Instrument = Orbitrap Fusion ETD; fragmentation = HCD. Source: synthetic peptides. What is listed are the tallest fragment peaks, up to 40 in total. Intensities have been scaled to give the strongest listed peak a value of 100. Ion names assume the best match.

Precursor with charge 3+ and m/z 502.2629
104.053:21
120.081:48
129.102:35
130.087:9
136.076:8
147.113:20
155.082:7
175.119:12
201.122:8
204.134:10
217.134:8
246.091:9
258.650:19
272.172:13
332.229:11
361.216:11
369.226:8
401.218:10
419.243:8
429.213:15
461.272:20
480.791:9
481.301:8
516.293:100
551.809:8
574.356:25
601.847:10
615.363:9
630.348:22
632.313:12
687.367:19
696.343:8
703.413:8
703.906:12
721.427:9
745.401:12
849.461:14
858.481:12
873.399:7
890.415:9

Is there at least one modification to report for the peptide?
No, none to report.

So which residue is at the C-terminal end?
The residue is arginine (R).

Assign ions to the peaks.
- immonium M, 104.053
- immonium F, 120.081
- int GP, 155.082
- y1, 175.119
- b2, 246.091
- y4^2, 258.650
- y2, 272.172
- y3, 419.243
- y4, 516.293
- y11^2, 601.847
- y5, 615.363
- y12^2, 630.348
- y13^2, 687.367
- y6-NH3, 745.401
- y7, 849.461
- b9-NH3, 873.399
- b9, 890.415

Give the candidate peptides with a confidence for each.
MNGPAGKSFVPFPR
Confidence in the match: high, 99%
Not ruled out: n/a

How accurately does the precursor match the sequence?
The deviation from the calculated m/z of 502.2625 is +0.8 ppm.